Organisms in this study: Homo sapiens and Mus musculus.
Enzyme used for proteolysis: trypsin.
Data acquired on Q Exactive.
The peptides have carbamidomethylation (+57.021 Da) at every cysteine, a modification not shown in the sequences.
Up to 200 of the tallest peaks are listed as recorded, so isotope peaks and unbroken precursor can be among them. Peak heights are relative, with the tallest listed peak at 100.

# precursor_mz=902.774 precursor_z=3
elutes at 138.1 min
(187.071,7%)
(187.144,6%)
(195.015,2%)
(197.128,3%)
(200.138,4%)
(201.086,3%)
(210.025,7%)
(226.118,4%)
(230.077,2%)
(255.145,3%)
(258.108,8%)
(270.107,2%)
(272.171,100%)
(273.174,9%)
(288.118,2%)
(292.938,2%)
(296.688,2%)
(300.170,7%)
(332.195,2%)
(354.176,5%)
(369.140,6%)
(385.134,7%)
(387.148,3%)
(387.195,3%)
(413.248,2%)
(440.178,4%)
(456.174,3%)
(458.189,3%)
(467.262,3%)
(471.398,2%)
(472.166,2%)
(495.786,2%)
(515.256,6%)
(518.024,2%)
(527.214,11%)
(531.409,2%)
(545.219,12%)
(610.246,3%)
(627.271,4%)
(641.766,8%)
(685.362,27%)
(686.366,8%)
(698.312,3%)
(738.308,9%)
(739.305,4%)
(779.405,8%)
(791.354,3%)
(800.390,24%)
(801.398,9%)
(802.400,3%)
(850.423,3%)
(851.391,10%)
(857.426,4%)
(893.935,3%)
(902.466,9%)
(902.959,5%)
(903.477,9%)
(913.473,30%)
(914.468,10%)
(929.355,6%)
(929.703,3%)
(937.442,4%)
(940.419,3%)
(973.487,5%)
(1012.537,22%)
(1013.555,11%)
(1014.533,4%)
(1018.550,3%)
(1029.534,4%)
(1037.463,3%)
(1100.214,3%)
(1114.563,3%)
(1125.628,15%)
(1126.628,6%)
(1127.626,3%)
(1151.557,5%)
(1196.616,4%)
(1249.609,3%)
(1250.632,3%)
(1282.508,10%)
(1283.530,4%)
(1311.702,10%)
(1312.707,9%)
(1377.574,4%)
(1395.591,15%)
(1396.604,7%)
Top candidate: EAGEASPGDDPQQLWLVLDGIQDPR
Confidence: 99%
Next best: none found
PTMs: none
Formula: C117H180N32O42
From protein: rRNA methyltransferase 1, mitochondrial (MRM1, Q6IN84)
Residues whose order the peaks leave open: E1-A2, P7-D10, P11-Q13, G20-I21, P24-R25
Ion assignments:
ion	m/z
y(2)	272.171
y(8)	913.473
y(6)	685.362
y(7)	800.390
y(9)	1012.537
y(10)	1125.628
b(14)	1395.591
b(6)	545.219
b(6)-18	527.214
b(13)	1282.508
y(8) M+1	914.468
y(11)	1311.702
y(11) M+1	1312.707
y(7) M+1	801.398
y(2) M+1	273.174
b(3)	258.108
y(6) M+1	686.366
b(14) M+1	1396.604
PGDD internal	385.134
GE internal	187.071
LW internal	300.170
b(10)	929.355
y(10) M+1	1126.628
y(4)	515.256
b(4)-18	369.140
y(21)-18^2	1151.557
PQQ internal	354.176
b(5)-18	440.178
b(14)-18	1377.574
PQ internal	226.118
PGDDPQ internal	610.246
y(2)-17	255.145
y(10) M+2	1127.626
b(2)	201.086
b(5)	458.189
b(4)	387.148
PQQL internal	467.262
y(7) M+2	802.400
y(3)	387.195
DDPQ internal	456.174
PGD internal	270.107
EAS internal	288.118